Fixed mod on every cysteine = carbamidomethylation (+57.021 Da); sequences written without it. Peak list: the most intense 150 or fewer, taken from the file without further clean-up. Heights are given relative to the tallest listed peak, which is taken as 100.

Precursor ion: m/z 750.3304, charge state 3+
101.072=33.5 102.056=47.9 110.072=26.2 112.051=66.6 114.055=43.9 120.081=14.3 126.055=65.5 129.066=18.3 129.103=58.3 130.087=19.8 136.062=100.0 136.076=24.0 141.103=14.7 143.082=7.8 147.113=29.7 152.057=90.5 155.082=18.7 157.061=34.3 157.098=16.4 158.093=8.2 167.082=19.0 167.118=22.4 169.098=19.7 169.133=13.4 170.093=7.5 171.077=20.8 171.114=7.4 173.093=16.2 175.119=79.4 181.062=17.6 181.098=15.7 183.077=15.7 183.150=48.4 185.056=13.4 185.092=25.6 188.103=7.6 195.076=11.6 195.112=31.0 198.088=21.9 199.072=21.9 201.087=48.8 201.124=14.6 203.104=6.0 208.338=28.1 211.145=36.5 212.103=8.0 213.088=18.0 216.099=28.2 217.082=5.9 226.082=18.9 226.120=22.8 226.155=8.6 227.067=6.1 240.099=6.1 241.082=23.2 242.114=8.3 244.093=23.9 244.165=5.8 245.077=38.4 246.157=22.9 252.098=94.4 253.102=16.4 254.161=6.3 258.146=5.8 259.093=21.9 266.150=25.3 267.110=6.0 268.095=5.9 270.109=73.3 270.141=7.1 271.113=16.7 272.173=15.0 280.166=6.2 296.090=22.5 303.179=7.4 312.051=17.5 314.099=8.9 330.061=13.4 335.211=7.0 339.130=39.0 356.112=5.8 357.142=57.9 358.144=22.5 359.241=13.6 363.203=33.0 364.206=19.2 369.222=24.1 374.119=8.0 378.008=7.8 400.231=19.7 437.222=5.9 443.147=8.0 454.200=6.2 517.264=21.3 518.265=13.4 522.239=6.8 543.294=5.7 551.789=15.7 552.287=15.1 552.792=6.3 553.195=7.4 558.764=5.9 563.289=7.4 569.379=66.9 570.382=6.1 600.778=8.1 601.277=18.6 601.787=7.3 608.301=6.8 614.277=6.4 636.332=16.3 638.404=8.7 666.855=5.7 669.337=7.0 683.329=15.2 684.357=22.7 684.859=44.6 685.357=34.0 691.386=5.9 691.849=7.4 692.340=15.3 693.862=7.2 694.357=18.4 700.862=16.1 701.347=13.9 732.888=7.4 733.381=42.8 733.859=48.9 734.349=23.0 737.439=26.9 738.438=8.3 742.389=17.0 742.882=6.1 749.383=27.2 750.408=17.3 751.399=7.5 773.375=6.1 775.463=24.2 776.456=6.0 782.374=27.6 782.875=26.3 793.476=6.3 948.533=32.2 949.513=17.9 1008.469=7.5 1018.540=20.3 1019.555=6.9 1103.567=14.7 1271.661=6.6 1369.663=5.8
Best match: QSDEEETSQVNEHS[Phospho]PLLAR
Estimated probability: 90%
Could also be: -
Modifications: phosphorylation on S14 | Formula: C88H142N27O40P | Bonds covered: 8 of 18 | Measured neutral mass: 2247.969 Da
Marked peaks:
y1: 175.119
y5: 569.379
immonium E: 102.056
a1: 101.072
b2: 216.099
immonium H: 110.072
y7-H3PO4: 775.463
y2: 246.157
b2-NH3: 199.072
b2-H2O: 198.088
y9-H3PO4: 1018.540
y3: 359.241
b3-NH3: 314.099
y6-H3PO4: 638.404
y1-NH3: 158.093
b4-NH3: 443.147
a2: 188.103
y10++: 608.301
y5 M+1: 570.382
y9++: 558.764
y7++: 437.222
y12-H3PO4++: 666.855

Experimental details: The specimen is from Neurospora crassa. Recorded for this sample: strain: FGSC 2489; genotype: wild type; medium: Vogel's salts, pre-grown on 2% sucrose; treatment: cellobiose; dose: 0.5%; time: 2 minute; extract: IMAC phosphopeptide enrichment. The peptides come from proteins digested with trypsin. Acquisition was done on Q Exactive.